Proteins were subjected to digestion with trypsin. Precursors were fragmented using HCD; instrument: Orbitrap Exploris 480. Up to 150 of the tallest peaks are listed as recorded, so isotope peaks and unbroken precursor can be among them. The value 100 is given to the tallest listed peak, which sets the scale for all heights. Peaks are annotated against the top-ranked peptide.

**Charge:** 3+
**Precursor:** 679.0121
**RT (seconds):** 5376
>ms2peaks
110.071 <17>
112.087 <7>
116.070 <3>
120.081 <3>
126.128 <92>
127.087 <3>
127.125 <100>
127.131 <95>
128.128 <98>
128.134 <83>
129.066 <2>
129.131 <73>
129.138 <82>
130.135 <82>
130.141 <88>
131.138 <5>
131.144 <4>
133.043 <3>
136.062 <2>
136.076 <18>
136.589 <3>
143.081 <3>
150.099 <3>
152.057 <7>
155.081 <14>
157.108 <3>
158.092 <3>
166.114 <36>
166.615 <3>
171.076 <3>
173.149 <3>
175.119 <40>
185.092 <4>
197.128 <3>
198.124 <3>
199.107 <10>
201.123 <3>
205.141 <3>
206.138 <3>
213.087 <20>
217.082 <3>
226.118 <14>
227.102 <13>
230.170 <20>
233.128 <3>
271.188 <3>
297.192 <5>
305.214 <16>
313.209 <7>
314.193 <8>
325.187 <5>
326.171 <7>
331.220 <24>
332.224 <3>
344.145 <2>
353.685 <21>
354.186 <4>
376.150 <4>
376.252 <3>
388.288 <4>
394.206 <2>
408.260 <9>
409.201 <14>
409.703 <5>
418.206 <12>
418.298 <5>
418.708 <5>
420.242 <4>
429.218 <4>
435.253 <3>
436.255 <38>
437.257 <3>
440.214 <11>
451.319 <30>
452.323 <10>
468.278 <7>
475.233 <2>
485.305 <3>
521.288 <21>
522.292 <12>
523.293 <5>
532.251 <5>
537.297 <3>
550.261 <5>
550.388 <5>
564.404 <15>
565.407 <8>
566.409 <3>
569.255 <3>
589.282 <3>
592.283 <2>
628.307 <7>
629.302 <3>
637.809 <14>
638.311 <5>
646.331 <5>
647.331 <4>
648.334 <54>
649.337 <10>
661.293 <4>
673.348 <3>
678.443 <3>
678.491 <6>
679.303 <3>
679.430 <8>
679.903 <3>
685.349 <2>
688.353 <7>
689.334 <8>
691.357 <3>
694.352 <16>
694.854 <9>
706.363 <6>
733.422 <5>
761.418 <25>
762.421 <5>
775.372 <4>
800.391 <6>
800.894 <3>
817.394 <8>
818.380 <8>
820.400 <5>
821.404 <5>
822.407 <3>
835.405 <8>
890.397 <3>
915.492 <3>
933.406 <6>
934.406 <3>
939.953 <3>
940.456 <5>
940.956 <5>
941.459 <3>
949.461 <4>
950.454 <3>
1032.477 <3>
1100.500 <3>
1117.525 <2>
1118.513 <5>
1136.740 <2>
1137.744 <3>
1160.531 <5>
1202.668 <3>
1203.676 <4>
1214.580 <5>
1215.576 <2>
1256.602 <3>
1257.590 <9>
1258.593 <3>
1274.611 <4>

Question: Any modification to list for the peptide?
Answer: Yes. On the peptide: a TMTpro tag on the N-terminus.

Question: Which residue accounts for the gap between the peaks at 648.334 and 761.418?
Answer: Observed 113.084, residue mass 113.084, matched to leucine or isoleucine (L/I).

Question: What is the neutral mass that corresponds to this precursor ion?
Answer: Mass (neutral) 2034.014 Da, computed as (m/z − 1.00728) × 3.

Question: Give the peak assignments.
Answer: 175.12 -> y1, 331.22 -> y2, 166.11 -> y2^2, 706.36 -> y5, 353.69 -> y5^2, 835.41 -> y6, 418.21 -> y6^2, 589.28 -> y10^2, 1274.61 -> y11, 637.81 -> y11^2, 694.35 -> y12^2, 800.39 -> y14^2, 436.26 -> b1, 648.33 -> b3, 761.42 -> b4, 915.49 -> b6, 157.11 -> y1-18, 158.09 -> y1-17, 313.21 -> y2-18, 314.19 -> y2-17, 429.22 -> y3-17, 592.28 -> y4-17, 688.35 -> y5-18, 689.33 -> y5-17, 817.39 -> y6-18, 818.38 -> y6-17, 409.20 -> y6-18^2, 933.41 -> y7-17, 1032.48 -> y8-17, 1160.53 -> y10-17, 1256.60 -> y11-18, 1257.59 -> y11-17, 629.30 -> y11-17^2, 685.35 -> y12-18^2, 408.26 -> a1, 733.42 -> a4, 127.09 -> int PG-28, 129.07 -> int GA, 155.08 -> int PG, 185.09 -> int PD-28, 199.11 -> int EP-28, 213.09 -> int PD, 226.12 -> int PGA, 227.10 -> int EP, 325.19 -> int PGAV, 326.17 -> int PDL, 344.15 -> int VDE, 376.15 -> int PYD, 440.21 -> int PGAVD, 532.25 -> int PYDR, 569.26 -> int PGAVDE, 112.09 -> immonium R-17, 136.08 -> immonium Y, 305.21 -> intact tag, 126.13 -> tag reporter, 127.13 -> tag reporter, 127.13 -> tag reporter, 128.13 -> tag reporter, 128.13 -> tag reporter, 129.13 -> tag reporter, 129.14 -> tag reporter, 130.14 -> tag reporter, 130.14 -> tag reporter, 131.14 -> tag reporter, 131.14 -> tag reporter, 166.62 -> y2^2 13C, 332.22 -> y2 13C, 354.19 -> y5^2 13C, 409.70 -> y6-18^2 13C, 418.71 -> y6^2 13C, 437.26 -> b1 13C, 638.31 -> y11^2 13C, 649.34 -> b3 13C, 694.85 -> y12^2 13C, 762.42 -> b4 13C, 800.89 -> y14^2 13C, 934.41 -> y7-17 13C, 1258.59 -> y11-17 13C

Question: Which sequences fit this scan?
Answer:
* [TMTpro]-MPDLPGAVDEPYDRR	near certain

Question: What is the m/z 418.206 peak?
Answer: That peak, m/z 418.206, is y6^2: the last 6 residues (EPYDRR), charge 2+.